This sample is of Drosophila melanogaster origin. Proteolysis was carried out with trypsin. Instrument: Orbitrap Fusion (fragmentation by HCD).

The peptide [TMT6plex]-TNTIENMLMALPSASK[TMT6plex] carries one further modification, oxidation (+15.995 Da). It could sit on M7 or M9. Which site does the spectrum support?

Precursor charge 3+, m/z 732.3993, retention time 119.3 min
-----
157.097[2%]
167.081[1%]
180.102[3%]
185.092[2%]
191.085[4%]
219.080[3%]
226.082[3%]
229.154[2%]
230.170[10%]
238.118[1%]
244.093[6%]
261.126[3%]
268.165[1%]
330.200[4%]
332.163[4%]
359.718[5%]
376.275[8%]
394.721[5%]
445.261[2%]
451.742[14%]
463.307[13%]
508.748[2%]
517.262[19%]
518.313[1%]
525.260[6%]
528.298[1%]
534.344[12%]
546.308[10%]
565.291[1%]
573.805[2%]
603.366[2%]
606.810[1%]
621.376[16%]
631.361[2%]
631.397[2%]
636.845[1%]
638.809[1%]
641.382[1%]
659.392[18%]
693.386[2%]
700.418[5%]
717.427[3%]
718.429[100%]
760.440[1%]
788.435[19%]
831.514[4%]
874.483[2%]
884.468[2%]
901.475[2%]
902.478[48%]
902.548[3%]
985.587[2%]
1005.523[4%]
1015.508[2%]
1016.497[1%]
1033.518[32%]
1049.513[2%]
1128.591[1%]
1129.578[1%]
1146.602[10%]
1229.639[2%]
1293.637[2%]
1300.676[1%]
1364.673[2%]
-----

[TMT6plex]-TNTIENMLM[Oxidation]ALPSASK[TMT6plex], with M9 as the site. Evidence: b7 at 1033.518 and b8 at 1146.602. Fits M9. Does not fit M7.

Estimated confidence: secure, 99%
Assigned peaks: 718.429 y5, 902.478 b6, 1033.518 b7, 788.435 b5, 659.392 b4, 621.376 y4, 463.307 y2, 534.344 y3, 1146.602 b8, 546.308 b3, 230.170 tag ion, 376.275 y1, 244.093 internal EN, 359.718 y5^2, 700.418 y5-18, 831.514 y6, 1005.523 a7, 332.163 internal LM[Oxidation]A, 191.085 internal M[Oxidation]A-28, 261.126 internal LM[Oxidation], 219.080 internal M[Oxidation]A, 226.082 internal EN-18, 902.548 y7, 1229.639 b9-64, 631.397 a4, 1015.508 b7-18, 1364.673 b10, 1293.637 b9, 157.097 internal PS-28, 874.483 a6, 185.092 internal PS, 445.261 b2, 985.587 y8-64, 884.468 b6-18, 603.366 y4-18, 1300.676 b10-64, 1128.591 b8-18, 1129.578 b8-17, 528.298 b3-18, 641.382 b4-18, 167.081 internal PS-18, 1016.497 b7-17, 760.440 a5, 518.313 a3